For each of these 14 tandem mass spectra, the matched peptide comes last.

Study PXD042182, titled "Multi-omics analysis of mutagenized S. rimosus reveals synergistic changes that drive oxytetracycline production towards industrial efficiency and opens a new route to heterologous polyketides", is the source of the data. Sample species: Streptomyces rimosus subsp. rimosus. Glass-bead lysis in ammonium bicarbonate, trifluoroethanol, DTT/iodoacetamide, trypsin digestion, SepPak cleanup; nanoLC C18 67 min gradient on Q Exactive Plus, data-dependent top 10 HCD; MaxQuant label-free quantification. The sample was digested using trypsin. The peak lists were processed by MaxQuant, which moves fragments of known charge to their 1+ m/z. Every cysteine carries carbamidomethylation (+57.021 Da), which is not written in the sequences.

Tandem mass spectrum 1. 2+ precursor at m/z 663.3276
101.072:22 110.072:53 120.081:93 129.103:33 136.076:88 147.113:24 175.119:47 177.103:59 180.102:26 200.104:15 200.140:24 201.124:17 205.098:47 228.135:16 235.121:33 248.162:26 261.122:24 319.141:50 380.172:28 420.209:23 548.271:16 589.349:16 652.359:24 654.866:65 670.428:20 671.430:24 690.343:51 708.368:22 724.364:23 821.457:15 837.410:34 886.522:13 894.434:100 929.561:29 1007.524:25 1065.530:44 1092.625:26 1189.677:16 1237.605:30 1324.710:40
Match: GFNLGFAAQGDTK [0.99]
What each peak is:
| m/z | ion |
|---|---|
| 894.434 | y9 |
| 120.081 | Imm-F |
| 177.103 | a2 |
| 690.343 | y7 |
| 319.141 | b3 |
| 205.098 | b2 |
| 837.410 | y8 |
| 129.103 | y1-H2O |
| 248.162 | y2 |
| 1007.524 | y10 |
| 147.113 | y1 |
| 420.209 | y4 |
| 101.072 | Imm-Q |
| 548.271 | y5 |

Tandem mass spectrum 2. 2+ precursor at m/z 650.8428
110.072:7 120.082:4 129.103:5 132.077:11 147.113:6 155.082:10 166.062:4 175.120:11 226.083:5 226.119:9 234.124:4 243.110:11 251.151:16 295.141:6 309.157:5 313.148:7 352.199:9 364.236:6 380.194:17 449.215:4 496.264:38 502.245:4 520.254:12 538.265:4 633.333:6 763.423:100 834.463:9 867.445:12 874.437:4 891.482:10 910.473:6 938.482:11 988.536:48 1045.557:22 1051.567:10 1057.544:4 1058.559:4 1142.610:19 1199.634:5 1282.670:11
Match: TGPGPGAPAVPHSR [0.99]
What each peak is:
| m/z | ion |
|---|---|
| 763.423 | y7 |
| 988.536 | y10 |
| 496.264 | y4 |
| 1045.557 | y11 |
| 1142.610 | y12 |
| 380.194 | internal-PGPGA |
| 520.254 | b7-H2O |
| 175.120 | y1 |
| 891.482 | y9 |
| 155.082 | internal-GP |
| 834.463 | y8 |
| 226.119 | internal-PGA |
| 313.148 | b4 |
| 110.072 | Imm-H |
| 295.141 | b4-H2O |
| 309.157 | internal-GPGP |
| 1199.634 | y13 |
| 538.265 | b7 |
| 449.215 | b6-H2O |

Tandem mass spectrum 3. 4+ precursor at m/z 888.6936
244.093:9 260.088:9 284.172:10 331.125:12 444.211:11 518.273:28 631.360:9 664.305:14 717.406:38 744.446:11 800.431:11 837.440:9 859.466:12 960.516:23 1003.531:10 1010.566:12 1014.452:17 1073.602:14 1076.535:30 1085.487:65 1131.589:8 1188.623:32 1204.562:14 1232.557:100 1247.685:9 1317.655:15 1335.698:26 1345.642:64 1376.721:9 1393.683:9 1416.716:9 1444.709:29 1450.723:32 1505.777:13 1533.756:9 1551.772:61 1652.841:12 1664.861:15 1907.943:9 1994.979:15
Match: NAEEALRDDAFLVISGDALTDFDLTDLISFHK [0.99]
What each peak is:
| m/z | ion |
|---|---|
| 1232.557 | b11 |
| 1085.487 | b10 |
| 1345.642 | b12 |
| 1551.772 | y13 |
| 1188.623 | y10 |
| 1450.723 | y12 |
| 1444.709 | b13 |
| 518.273 | y4 |
| 1335.698 | y11 |
| 960.516 | y8 |
| 1014.452 | b9 |
| 1317.655 | a12 |
| 1994.979 | y18 |
| 1664.861 | y14 |
| 1073.602 | y9 |
| 1204.562 | a11 |
| 859.466 | y7 |
| 331.125 | internal-SGDA |
| 744.446 | y6 |
| 284.172 | y2 |
| 1533.756 | y13-H2O |
| 1907.943 | y17 |
| 1416.716 | a13 |
| 260.088 | internal-SGD |
| 244.093 | internal-GDA |
| 631.360 | y5 |

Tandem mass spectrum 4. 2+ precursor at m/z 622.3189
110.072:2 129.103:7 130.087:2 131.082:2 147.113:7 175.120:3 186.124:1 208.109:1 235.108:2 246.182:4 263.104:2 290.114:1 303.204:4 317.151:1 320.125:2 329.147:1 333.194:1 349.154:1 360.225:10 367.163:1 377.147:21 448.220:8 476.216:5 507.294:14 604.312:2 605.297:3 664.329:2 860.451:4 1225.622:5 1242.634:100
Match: QPGTPVTATTDR [0.90]
What each peak is:
| m/z | ion |
|---|---|
| 860.451 | y8 |
| 175.120 | y1 |
| 664.329 | y6 |
| 208.109 | b2-H2O |
| 367.163 | b4-NH3 |

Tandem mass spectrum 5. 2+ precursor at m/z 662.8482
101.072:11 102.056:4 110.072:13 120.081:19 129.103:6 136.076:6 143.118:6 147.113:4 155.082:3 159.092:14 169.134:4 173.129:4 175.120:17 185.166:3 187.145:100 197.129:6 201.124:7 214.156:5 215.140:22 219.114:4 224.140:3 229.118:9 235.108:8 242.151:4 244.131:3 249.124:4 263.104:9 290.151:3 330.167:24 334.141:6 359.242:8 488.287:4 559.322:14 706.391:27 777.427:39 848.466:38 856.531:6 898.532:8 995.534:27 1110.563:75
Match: TIDFAAFAEIAR [0.99]
What each peak is:
| m/z | ion |
|---|---|
| 187.145 | a2 |
| 1110.563 | y10 |
| 777.427 | y7 |
| 848.466 | y8 |
| 706.391 | y6 |
| 995.534 | y9 |
| 330.167 | b3 |
| 215.140 | b2 |
| 120.081 | Imm-F |
| 175.120 | y1 |
| 559.322 | y5 |
| 229.118 | internal-ID |
| 263.104 | internal-DF |
| 235.108 | internal-DF-CO |
| 359.242 | y3 |
| 201.124 | internal-ID-CO |
| 334.141 | internal-DFA |
| 197.129 | b2-H2O |
| 219.114 | internal-FA |
| 488.287 | y4 |
| 102.056 | Imm-E |
| 290.151 | internal-FAA |

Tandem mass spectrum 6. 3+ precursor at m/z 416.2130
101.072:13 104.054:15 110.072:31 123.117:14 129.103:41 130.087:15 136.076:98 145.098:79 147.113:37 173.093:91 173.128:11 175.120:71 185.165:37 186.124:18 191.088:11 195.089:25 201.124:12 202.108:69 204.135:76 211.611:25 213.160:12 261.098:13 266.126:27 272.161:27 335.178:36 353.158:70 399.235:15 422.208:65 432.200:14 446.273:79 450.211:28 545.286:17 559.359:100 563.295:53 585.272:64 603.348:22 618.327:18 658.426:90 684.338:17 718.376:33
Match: GHASPLVYSMGK [0.99]
What each peak is:
| m/z | ion |
|---|---|
| 136.076 | Imm-Y |
| 204.135 | y2 |
| 353.158 | b4 |
| 422.208 | y4 |
| 585.272 | y5 |
| 563.295 | b6 |
| 129.103 | y1-H2O |
| 147.113 | y1 |
| 185.165 | internal-LV-CO |
| 335.178 | y3 |
| 110.072 | Imm-H |
| 450.211 | b5 |
| 266.126 | b3 |
| 195.089 | b2 |
| 186.124 | y2-H2O |
| 684.338 | y6 |
| 545.286 | b6-H2O |
| 104.054 | Imm-M |
| 130.087 | y1-NH3 |
| 432.200 | b5-H2O |
| 213.160 | internal-LV |

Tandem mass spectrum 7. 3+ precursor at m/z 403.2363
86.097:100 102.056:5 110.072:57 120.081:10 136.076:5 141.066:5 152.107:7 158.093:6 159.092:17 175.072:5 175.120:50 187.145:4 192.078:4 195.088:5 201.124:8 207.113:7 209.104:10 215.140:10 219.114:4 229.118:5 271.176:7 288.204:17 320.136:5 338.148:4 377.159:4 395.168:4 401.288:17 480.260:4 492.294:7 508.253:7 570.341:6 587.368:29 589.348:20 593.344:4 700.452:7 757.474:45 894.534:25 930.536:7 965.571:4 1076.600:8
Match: LEAHGIWLLR [0.99]
What each peak is:
| m/z | ion |
|---|---|
| 86.097 | Imm-L/I |
| 110.072 | Imm-H |
| 175.120 | y1 |
| 757.474 | y6 |
| 587.368 | y4 |
| 894.534 | y7 |
| 401.288 | y3 |
| 288.204 | y2 |
| 159.092 | Imm-W |
| 215.140 | a2 |
| 209.104 | internal-AH |
| 1076.600 | y9-H2O |
| 508.253 | b5 |
| 271.176 | y2-NH3 |
| 700.452 | y5 |
| 570.341 | y4-NH3 |
| 158.093 | y1-NH3 |
| 195.088 | internal-HG |
| 320.136 | internal-EAH-H2O |
| 102.056 | Imm-E |
| 338.148 | internal-EAH |
| 965.571 | y8 |
| 395.168 | internal-EAHG |
| 480.260 | a5 |

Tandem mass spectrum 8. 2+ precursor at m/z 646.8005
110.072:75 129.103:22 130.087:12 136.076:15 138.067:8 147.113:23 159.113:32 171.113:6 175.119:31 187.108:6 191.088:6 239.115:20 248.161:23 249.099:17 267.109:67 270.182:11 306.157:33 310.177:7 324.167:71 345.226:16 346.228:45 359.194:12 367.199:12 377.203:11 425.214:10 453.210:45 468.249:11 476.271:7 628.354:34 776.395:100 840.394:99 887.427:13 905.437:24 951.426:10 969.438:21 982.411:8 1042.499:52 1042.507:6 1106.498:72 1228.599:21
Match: SVHEPM[Oxidation]QTGYK [0.99]
What each peak is:
| m/z | ion |
|---|---|
| 776.395 | y7-CH4SO |
| 840.394 | y7 |
| 110.072 | Imm-H |
| 1106.498 | y9 |
| 324.167 | b3 |
| 267.109 | internal-HE |
| 1042.499 | y9-CH4SO |
| 453.210 | b4 |
| 306.157 | b3-H2O |
| 159.113 | a2 |
| 905.437 | y8-CH4SO |
| 147.113 | y1 |
| 129.103 | y1-H2O |
| 969.438 | y8 |
| 239.115 | internal-HE-CO |
| 249.099 | internal-HE-H2O |
| 136.076 | Imm-Y |
| 367.199 | y3 |
| 130.087 | y1-NH3 |
| 468.249 | y4 |
| 425.214 | a4 |
| 951.426 | y8-H2O |
| 310.177 | y2 |
| 187.108 | b2 |

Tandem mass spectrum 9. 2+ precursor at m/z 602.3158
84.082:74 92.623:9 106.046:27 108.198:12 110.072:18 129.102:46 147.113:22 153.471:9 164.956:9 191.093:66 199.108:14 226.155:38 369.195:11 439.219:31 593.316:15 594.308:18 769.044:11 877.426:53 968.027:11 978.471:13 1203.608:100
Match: KPTPTGSESTAK [0.90]
What each peak is:
| m/z | ion |
|---|---|
| 84.082 | Imm-K-NH3 |
| 877.426 | y9 |
| 129.102 | y1-H2O |
| 226.155 | b2 |
| 439.219 | y9^2 |
| 147.113 | y1 |
| 593.316 | precursor-H2O^2 |
| 978.471 | y10 |

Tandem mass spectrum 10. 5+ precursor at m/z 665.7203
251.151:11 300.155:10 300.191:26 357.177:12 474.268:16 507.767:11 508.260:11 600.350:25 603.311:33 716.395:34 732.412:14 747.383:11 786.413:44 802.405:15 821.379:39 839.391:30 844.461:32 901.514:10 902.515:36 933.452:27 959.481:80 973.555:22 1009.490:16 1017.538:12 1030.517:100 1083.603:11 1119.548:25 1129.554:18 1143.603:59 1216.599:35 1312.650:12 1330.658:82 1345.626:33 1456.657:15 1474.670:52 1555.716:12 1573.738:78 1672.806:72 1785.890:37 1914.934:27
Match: LHAGETETIGENGTEIVVETDDIDHFGNRR [0.90]
What each peak is:
| m/z | ion |
|---|---|
| 1573.738 | y13 |
| 1672.806 | y14 |
| 1474.670 | y12 |
| 786.413 | y6 |
| 821.379 | b8-H2O |
| 1785.890 | y15 |
| 1345.626 | y11 |
| 839.391 | b8 |
| 1914.934 | y16 |
| 1129.554 | y9 |
| 1009.490 | b10 |
| 1456.657 | y12-H2O |
| 1555.716 | y13-H2O |
| 251.151 | b2 |
| 507.767 | y8^2 |
| 300.155 | internal-IGE |

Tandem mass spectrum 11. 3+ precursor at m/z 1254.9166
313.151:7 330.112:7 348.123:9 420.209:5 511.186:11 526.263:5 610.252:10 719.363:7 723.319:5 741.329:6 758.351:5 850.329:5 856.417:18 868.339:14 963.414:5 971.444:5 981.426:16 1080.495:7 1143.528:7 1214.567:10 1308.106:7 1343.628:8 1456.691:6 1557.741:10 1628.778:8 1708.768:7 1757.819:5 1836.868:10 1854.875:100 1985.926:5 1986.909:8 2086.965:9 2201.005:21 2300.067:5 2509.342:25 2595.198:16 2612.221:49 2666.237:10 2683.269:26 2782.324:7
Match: DTMYVEELVAPNTVNTMPEATLEATADHGEITGDK [0.99]
What each peak is:
| m/z | ion |
|---|---|
| 1854.875 | y18 |
| 2612.221 | y25 |
| 2683.269 | y26 |
| 2201.005 | y21 |
| 856.417 | y8 |
| 2595.198 | y25-NH3 |
| 981.426 | b8 |
| 868.339 | b7 |
| 511.186 | b4 |
| 1836.868 | y18-H2O |
| 1214.567 | y12 |
| 1557.741 | y15 |
| 2666.237 | y26-NH3 |
| 610.252 | b5 |
| 348.123 | b3 |
| 2086.965 | y20 |
| 1628.778 | y16 |
| 1143.528 | y11 |
| 330.112 | b3-H2O |
| 2782.324 | y27 |
| 313.151 | internal-PNT |
| 719.363 | y7 |
| 1080.495 | b9 |
| 1456.691 | y14 |
| 963.414 | b8-H2O |
| 971.444 | y9 |
| 2300.067 | y22 |
| 1985.926 | y19 |
| 850.329 | b7-H2O |
| 526.263 | internal-PNTVN |
| 420.209 | y4 |
| 1757.819 | y17 |

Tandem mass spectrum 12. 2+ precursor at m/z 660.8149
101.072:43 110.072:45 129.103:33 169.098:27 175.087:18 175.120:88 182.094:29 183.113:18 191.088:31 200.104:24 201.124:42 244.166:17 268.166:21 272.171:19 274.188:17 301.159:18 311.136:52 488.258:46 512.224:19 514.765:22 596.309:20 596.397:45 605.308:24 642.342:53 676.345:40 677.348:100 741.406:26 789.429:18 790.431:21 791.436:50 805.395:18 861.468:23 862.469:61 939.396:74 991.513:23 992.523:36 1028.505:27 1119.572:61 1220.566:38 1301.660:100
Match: EVGTEGM[Oxidation]LGGQAR [0.90]
What each peak is:
| m/z | ion |
|---|---|
| 175.120 | y1 |
| 488.258 | y5 |
| 101.072 | Imm-Q |
| 201.124 | a2 |
| 1028.505 | y11-CH4SO |
| 805.395 | y8 |

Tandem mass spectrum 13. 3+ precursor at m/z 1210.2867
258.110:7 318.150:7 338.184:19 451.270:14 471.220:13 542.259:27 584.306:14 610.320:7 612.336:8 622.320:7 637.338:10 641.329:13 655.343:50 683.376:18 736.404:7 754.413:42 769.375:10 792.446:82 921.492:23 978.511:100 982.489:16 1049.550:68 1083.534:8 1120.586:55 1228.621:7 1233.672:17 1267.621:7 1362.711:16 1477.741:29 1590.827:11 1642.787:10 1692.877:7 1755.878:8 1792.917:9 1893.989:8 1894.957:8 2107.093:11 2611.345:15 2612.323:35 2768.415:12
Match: AGEAAAALVPIENSVEGGVTTTLDELAAGEPLMIYR [0.99]
What each peak is:
| m/z | ion |
|---|---|
| 978.511 | y8 |
| 792.446 | y6 |
| 1049.550 | y9 |
| 1120.586 | y10 |
| 655.343 | b8 |
| 754.413 | b9 |
| 1477.741 | y13 |
| 542.259 | b7 |
| 921.492 | y7 |
| 338.184 | y2 |
| 1233.672 | y11 |
| 1362.711 | y12 |
| 451.270 | y3 |
| 471.220 | b6 |
| 1590.827 | y14 |
| 2107.093 | y20 |
| 637.338 | b8-H2O |
| 1792.917 | y16 |
| 736.404 | b9-H2O |
| 258.110 | b3 |

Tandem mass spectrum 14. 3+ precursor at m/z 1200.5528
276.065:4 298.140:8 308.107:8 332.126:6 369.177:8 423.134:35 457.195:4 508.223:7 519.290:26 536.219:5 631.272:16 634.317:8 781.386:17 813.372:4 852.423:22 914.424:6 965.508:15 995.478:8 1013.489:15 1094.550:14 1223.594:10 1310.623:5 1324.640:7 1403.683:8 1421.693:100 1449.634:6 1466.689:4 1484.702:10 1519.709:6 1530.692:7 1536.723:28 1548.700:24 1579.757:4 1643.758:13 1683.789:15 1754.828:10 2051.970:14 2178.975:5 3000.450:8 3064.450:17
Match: FCDLPGVM[Oxidation]QHFTVPAEAFDPTEELAFDGSSIR [0.98]
What each peak is:
| m/z | ion |
|---|---|
| 1421.693 | y13 |
| 423.134 | b3 |
| 1536.723 | y14 |
| 519.290 | y5 |
| 1548.700 | b13 |
| 852.423 | y8 |
| 781.386 | y7 |
| 3064.450 | y28 |
| 631.272 | internal-PAEAFD |
| 1683.789 | y15 |
| 965.508 | y9 |
| 2051.970 | y19 |
| 1094.550 | y10 |
| 1754.828 | y16 |
| 1484.702 | b13-CH4SO |
| 1223.594 | y11 |
| 369.177 | internal-PAEA |
| 3000.450 | y28-CH4SO |
| 308.107 | b2 |
| 298.140 | internal-PAE |
| 1403.683 | y13-H2O |
| 634.317 | y6 |
| 1530.692 | b13-H2O |
| 1324.640 | y12 |
| 508.223 | a4 |
| 914.424 | b16-H2O^2 |
| 1449.634 | b12 |
| 536.219 | b4 |
| 2178.975 | b19 |
| 276.065 | internal-CD |
| 457.195 | internal-PTEE |